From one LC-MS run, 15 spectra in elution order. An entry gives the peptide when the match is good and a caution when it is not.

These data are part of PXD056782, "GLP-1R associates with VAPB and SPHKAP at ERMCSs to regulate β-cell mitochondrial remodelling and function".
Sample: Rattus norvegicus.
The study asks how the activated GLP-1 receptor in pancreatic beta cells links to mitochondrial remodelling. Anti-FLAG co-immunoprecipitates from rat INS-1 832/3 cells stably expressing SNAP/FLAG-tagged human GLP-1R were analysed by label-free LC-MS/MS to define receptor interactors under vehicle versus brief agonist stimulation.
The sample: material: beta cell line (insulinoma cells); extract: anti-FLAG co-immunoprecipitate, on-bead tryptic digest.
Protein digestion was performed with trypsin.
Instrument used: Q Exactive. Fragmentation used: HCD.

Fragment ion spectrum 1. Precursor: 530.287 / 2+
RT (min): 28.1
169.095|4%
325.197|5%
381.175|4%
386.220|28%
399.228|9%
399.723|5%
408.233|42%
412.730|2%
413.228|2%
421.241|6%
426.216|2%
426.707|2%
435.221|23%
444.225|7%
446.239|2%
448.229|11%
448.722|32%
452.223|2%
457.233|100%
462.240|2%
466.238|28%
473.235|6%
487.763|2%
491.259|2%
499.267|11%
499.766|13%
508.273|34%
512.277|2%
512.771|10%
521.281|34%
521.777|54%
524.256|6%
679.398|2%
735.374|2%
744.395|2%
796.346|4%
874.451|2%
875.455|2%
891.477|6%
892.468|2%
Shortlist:
- APRPTRPDK plus a sodium ion in place of a proton (+21.982 Da), site not determined | fairly confident, 90%
Observed mass: 1058.559 Da
Peaks accounted for: {"y3": 381.175, "y6": 735.374, "y7": 891.477, "y7^2+": 446.239, "b2": 169.095, "b3": 325.197, "b6": 679.398, "b8^2+": 457.233, "y7-17": 874.451, "b8-18^2+": 448.229, "b8-17^2+": 448.722, "precursor-18^2+": 521.281, "precursor-17^2+": 521.777, "y7-17 13C": 875.455}

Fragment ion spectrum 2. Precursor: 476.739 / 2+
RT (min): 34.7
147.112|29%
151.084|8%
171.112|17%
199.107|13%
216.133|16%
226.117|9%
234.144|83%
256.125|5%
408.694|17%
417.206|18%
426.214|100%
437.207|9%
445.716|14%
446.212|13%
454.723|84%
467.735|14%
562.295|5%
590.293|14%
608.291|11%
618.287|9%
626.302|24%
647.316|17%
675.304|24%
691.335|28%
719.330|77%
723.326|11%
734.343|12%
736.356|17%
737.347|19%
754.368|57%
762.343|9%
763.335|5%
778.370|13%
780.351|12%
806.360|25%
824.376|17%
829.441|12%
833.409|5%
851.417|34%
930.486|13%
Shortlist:
- TPQQLESK plus a sodium ion in place of a proton (+21.982 Da), site not determined | fairly confident, 90%
Observed mass: 951.463 Da
Peaks accounted for: {"y1": 147.112, "y2": 234.144, "y6": 754.368, "y7": 851.417, "y7^2+": 426.214, "b2": 199.107, "b6": 719.330, "b7": 806.360, "y2-18": 216.133, "y6-18": 736.356, "y6-17": 737.347, "y7-18": 833.409, "y7-18^2+": 417.206, "a2": 171.112, "a6": 691.335, "a7": 778.370, "precursor-18^2+": 467.735, "int(PQ)": 226.117, "int(PQQLE(+21.98))": 618.287}

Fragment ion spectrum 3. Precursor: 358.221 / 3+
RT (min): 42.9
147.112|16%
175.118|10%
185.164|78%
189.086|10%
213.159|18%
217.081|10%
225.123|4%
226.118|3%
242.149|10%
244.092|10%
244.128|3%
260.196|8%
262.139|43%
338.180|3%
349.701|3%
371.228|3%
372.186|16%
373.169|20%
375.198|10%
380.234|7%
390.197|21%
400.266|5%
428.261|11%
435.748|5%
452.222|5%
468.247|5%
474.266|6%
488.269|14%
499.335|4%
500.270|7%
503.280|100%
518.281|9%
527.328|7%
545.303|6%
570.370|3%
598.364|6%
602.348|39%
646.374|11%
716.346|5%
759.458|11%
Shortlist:
- KPSLTAVIDK with an M+1 precursor | fairly confident, 90%
- AQLLKEELK with an M+1 precursor | doubtful, 5%
Calculated monoisotopic mass: 1070.6336 Da | Intensity explained: 17% | Observed mass: 1071.641 Da (M+1 peak)
Peaks accounted for (first sequence): {"y1": 147.112, "y2": 262.139, "y6": 646.374, "y7": 759.458, "y7^2+": 380.234, "y2-18": 244.128, "y7-18^2+": 371.228}

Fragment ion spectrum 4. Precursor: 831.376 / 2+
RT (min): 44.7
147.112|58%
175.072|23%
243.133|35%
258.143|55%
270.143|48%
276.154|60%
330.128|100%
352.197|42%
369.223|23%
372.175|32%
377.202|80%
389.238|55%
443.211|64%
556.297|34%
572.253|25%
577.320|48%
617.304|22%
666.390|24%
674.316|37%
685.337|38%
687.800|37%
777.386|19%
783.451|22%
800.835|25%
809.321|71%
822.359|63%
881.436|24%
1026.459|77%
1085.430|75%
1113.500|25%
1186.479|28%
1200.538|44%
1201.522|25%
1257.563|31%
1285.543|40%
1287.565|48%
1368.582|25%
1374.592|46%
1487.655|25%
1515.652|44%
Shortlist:
- SSLSSSSPSAGDTVTEK and a sodium ion in place of a proton (+21.982 Da), position not fixed by the fragments | fairly confident, 90%
Observed mass: 1660.737 Da
Peaks accounted for: {"y1": 147.112, "y2": 276.154, "y3": 377.202, "y5": 577.320, "y10": 1026.459, "y11": 1113.500, "y12": 1200.538, "y13": 1287.565, "y14": 1374.592, "y14^2+": 687.800, "b2": 175.072, "b12": 1085.430, "b13": 1186.479, "b14": 1285.543, "b16": 1515.652, "y2-18": 258.143, "b3-18": 270.143, "b15-18": 1368.582, "precursor-18^2+": 822.359}

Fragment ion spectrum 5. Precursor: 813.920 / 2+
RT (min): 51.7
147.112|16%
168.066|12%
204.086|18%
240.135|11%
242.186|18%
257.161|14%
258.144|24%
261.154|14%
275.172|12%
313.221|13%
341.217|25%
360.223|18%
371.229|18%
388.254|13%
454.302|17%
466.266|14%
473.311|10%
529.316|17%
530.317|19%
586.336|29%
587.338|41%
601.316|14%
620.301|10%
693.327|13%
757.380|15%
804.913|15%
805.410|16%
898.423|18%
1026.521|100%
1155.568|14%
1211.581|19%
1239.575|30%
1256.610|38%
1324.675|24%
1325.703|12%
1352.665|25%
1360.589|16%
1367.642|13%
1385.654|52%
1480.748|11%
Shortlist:
- LKETEPGEAYVIQK with a sodium ion in place of a proton (+21.982 Da); the site is not settled | fairly confident, 90%
Observed mass: 1625.825 Da
Peaks accounted for: {"y1": 147.112, "y2": 275.172, "y3": 388.254, "y9": 1026.521, "y10": 1155.568, "y11": 1256.610, "y12": 1385.654, "y12^2+": 693.327, "y13^2+": 757.380, "b2": 242.186, "b3": 371.229, "b5": 601.316, "b11": 1239.575, "b11^2+": 620.301, "b12": 1352.665, "y2-18": 257.161, "y2-17": 258.144, "y12-18": 1367.642, "a11": 1211.581, "a12": 1324.675, "precursor-18^2+": 804.913, "precursor-17^2+": 805.410, "int(VIQ)": 341.217}

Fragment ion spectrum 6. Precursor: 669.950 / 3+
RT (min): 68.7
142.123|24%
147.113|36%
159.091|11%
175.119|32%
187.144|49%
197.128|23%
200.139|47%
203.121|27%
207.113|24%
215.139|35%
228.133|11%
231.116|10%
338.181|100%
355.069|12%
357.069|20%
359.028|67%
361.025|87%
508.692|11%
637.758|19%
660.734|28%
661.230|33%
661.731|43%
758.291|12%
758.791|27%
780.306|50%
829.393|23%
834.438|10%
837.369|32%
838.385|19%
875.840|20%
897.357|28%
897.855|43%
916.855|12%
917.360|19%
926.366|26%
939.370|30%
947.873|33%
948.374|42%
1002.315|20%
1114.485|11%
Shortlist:
- ITSFPESESYSYETTTK and a calcium ion in place of two protons (+37.947 Da), position not fixed by the fragments | tentative, 40%
- other | tentative, 60%
Observed mass: 2006.828 Da
Peaks accounted for: {"y1": 147.113, "y7": 829.393, "y13^2+": 780.306, "y15^2+": 897.357, "y16^2+": 947.873, "b2": 215.139, "y16-17^2+": 939.370, "b2-18": 197.128, "a2": 187.144, "y15^2+ 13C": 897.855, "y16^2+ 13C": 948.374}

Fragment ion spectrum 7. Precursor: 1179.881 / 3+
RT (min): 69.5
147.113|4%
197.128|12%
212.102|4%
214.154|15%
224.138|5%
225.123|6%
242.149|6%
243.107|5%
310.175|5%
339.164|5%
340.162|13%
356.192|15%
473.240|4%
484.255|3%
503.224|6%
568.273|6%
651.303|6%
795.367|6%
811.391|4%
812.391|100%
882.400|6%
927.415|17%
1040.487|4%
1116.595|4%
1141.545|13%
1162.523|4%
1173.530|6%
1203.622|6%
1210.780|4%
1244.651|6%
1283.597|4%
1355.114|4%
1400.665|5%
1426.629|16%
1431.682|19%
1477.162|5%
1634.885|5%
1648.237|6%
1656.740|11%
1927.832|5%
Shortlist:
- QLNQTTAAAATNHTADN(+0.98)GVGAEEETLDPNQYYK with an M+1 precursor | tentative, 50%
- QLNQTTAAAATNHTADNGVGAEEETLDPNQYYK with an M+2 precursor | doubtful, 35%
- other | doubtful, 15%
Observed mass: 3536.621 Da (M+1 peak)
Peaks accounted for (first sequence): {"y1": 147.113, "y2": 310.175, "y3": 473.240, "y6": 812.391, "y7": 927.415, "y8": 1040.487, "y9": 1141.545, "y14": 1656.740, "y17": 1927.832, "y25^2+": 1355.114, "y31^2+": 1648.237, "b2": 242.149, "b3": 356.192, "b4": 484.255, "y6-17": 795.367, "b2-18": 224.138, "b2-17": 225.123, "b3-17": 339.164, "b5-17": 568.273, "b8-17": 811.391, "b18-18^2+": 882.400, "a2": 214.154, "precursor-18^3+": 1173.530, "int(PN)": 212.102, "int(NQ)": 243.107, "int(PNQ)": 340.162, "int(PNQY)": 503.224}

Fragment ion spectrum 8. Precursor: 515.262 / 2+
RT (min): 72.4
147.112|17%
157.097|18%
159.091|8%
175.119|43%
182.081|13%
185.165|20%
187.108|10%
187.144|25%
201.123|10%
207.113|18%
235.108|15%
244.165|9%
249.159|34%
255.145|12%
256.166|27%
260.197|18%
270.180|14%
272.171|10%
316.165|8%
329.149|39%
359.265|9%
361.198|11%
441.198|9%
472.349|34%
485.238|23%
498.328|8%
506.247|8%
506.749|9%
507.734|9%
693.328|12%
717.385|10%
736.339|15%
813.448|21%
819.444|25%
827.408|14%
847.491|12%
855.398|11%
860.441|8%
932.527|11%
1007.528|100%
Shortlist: no peptide assigned
Observed mass: 1028.509 Da

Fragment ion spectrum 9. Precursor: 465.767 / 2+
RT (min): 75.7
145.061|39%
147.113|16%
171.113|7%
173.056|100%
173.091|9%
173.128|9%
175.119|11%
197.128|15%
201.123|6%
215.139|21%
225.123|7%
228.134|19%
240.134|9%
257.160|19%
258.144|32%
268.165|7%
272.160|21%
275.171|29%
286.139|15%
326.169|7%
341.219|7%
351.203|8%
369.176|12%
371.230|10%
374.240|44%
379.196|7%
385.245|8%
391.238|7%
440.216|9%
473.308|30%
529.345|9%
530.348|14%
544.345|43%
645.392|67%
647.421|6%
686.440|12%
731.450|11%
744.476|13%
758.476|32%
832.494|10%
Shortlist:
- (+43.01)-ELTAVVQK | fairly confident, 90%
Calculated monoisotopic mass: 929.5182 Da | Intensity explained: 79% | Observed mass: 929.519 Da
Peaks accounted for: {"y1": 147.113, "y2": 275.171, "y3": 374.240, "y4": 473.308, "y5": 544.345, "y6": 645.392, "y7": 758.476, "b1": 173.056, "b2": 286.139, "y2-18": 257.160, "y7-17^2+": 371.230, "b3-18": 369.176, "b4-18": 440.216, "a1": 145.061, "a2": 258.144, "int(AV)": 171.113, "int(TA)": 173.091, "int(LT-18)": 197.128, "int(LT)": 215.139, "int(VQ)": 228.134, "int(TAV)": 272.160, "int(LTAV)": 385.245}

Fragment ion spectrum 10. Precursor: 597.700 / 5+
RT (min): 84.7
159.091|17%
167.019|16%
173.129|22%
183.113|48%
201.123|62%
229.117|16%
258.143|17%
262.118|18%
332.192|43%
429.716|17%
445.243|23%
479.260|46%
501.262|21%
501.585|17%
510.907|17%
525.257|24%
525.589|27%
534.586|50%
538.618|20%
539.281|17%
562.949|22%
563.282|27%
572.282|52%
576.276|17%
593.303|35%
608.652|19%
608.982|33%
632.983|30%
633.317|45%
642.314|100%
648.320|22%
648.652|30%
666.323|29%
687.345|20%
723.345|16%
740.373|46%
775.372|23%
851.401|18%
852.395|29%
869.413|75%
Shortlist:
- EVLADRPLFPHVLCHNCAVEFNFGQK with an M+1 precursor | tentative, 60%
- other | tentative, 40%
Observed mass: 2983.464 Da (M+1 peak)
Peaks accounted for: {"y3": 332.192, "y4": 479.260, "y5": 593.303, "y6": 740.373, "y7": 869.413, "b2": 229.117, "y2-17": 258.143, "y5-17": 576.276, "y6-17": 723.345, "y7-18": 851.401, "a2": 201.123}

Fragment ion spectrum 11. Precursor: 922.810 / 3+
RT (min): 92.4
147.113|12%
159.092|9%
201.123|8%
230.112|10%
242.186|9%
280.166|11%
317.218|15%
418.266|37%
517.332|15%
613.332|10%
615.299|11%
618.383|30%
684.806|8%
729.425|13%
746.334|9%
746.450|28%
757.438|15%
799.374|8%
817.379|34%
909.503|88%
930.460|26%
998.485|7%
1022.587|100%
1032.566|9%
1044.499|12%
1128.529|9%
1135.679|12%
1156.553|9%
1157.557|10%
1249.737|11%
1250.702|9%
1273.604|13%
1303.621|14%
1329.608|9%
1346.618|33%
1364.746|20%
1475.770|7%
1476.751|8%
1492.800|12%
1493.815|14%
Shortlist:
- LKEEDMALNTQQDNILYQTVTGLK with an M+1 precursor | confident, 99%
Calculated monoisotopic mass: 2764.3953 Da | Intensity explained: 71% | Observed mass: 2765.408 Da (M+1 peak)
Peaks accounted for: {"y1": 147.113, "y3": 317.218, "y4": 418.266, "y5": 517.332, "y6": 618.383, "y8": 909.503, "y9": 1022.587, "y10": 1135.679, "y12": 1364.746, "y13": 1492.800, "b2": 242.186, "b5": 615.299, "b6": 746.334, "b7": 817.379, "b8": 930.460, "b9": 1044.499, "b11": 1273.604, "y4-17^2+": 201.123, "y13-17": 1475.770, "b7-18": 799.374, "b10-17": 1128.529, "int(TQ)": 230.112, "y13 13C": 1493.815}

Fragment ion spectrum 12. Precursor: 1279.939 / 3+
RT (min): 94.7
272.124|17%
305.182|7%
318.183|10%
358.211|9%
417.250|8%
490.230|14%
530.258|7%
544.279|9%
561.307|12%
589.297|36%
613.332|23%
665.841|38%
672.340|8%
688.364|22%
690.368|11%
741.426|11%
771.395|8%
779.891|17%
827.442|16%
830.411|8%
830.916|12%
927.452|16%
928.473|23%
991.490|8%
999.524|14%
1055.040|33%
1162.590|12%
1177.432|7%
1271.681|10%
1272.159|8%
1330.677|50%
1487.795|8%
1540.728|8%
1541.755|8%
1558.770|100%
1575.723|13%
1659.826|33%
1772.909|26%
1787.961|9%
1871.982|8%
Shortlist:
- VGDFGLVTAMDQDEEEQTVLTPMPAYATHTGQVGTK with an M+1 precursor | leaning, 75%
- VGDFGLVTAMDQ(+0.98)DEEEQTVLTPMPAYATHTGQVGTK | doubtful, 5%
- VGDFGLVTAMDQDEEEQ(+0.98)TVLTPMPAYATHTGQVGTK | doubtful, 5%
Observed mass: 3836.795 Da (M+1 peak)
Peaks accounted for (first sequence): {"y3": 305.182, "y7": 690.368, "y8": 827.442, "y9": 928.473, "y10": 999.524, "y11": 1162.590, "y13": 1330.677, "y13^2+": 665.841, "y15": 1558.770, "y15^2+": 779.891, "y16": 1659.826, "y16^2+": 830.411, "y17": 1772.909, "y18": 1871.982, "b3": 272.124, "b6": 589.297, "b7": 688.364, "b10": 991.490, "y15-17": 1541.755, "b8-18": 771.395, "a6": 561.307, "int(FGL)": 318.183, "int(FGLV)": 417.250, "y16^2+ 13C": 830.916}

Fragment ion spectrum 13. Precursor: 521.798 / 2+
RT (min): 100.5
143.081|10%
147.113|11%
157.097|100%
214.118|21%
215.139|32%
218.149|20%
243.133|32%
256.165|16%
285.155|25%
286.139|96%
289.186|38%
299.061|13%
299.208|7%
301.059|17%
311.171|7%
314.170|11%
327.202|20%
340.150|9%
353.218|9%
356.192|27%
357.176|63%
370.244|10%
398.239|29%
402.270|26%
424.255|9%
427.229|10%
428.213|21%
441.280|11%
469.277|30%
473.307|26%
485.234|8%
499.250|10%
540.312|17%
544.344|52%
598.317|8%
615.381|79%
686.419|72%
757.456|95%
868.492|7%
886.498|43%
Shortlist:
- (+43.01)-LEAAAAALAAK | fairly confident, 90%
Calculated monoisotopic mass: 1041.5819 Da | Intensity explained: 74% | Observed mass: 1041.581 Da
Peaks accounted for: {"y1": 147.113, "y2": 218.149, "y3": 289.186, "y4": 402.270, "y5": 473.307, "y6": 544.344, "y7": 615.381, "y8": 686.419, "y9": 757.456, "y10": 886.498, "b1": 157.097, "b2": 286.139, "b3": 357.176, "b4": 428.213, "b5": 499.250, "y10-18": 868.492, "int(AA)": 143.081, "int(AAA)": 214.118, "int(AAL)": 256.165, "int(AAAA)": 285.155, "int(AAAL)": 327.202}

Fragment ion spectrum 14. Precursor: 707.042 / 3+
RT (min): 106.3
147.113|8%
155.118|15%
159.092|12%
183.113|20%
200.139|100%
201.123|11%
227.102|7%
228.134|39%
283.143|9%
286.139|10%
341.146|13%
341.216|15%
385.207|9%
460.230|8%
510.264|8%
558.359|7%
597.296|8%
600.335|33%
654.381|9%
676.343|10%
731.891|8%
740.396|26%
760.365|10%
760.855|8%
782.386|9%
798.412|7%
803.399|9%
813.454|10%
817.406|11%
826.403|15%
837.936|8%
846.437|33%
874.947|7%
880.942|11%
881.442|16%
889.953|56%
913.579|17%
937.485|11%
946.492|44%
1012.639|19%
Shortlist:
- NLISPDLGVVFLNVPENLK, carrying a calcium ion in place of two protons (+37.947 Da) at an undetermined site | tentative, 40%
- other | tentative, 60%
Observed mass: 2118.104 Da
Peaks accounted for: {"y1": 147.113, "y5": 600.335, "y7": 813.454, "y15^2+": 846.437, "y16^2+": 889.953, "y17^2+": 946.492, "b2": 228.134, "b3": 341.216, "y16-18^2+": 880.942, "y16-17^2+": 881.442, "y17-18^2+": 937.485, "a2": 200.139, "int(IS-18)": 183.113, "int(IS)": 201.123, "int(PE)": 227.102, "int(PEN)": 341.146}

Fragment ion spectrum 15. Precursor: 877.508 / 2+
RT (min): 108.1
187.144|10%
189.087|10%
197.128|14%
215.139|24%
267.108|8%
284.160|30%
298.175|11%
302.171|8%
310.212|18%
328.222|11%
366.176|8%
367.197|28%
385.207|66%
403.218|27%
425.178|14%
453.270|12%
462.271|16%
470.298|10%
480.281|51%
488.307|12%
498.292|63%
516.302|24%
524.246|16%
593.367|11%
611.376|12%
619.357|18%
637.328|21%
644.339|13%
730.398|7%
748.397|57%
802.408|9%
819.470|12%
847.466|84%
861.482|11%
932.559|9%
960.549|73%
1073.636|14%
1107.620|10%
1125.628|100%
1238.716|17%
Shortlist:
- STLTLIPLLGTHEVIF | fairly confident, 90%
Calculated monoisotopic mass: 1753.0026 Da | Intensity explained: 54% | Observed mass: 1753.001 Da
Peaks accounted for: {"y5": 644.339, "y7": 802.408, "y10": 1125.628, "y11": 1238.716, "b2": 189.087, "b3": 302.171, "b4": 403.218, "b5": 516.302, "y10-18": 1107.620, "b3-18": 284.160, "b4-18": 385.207, "b5-18": 498.292, "b6-18": 611.376, "a5": 488.307, "int(TL-28)": 187.144, "int(TL-18)": 197.128, "int(TL)": 215.139, "int(HE)": 267.108, "int(LTL-18)": 310.212, "int(LTL)": 328.222, "int(HEV)": 366.176, "int(GTHE)": 425.178, "int(PLLGTH)": 619.357}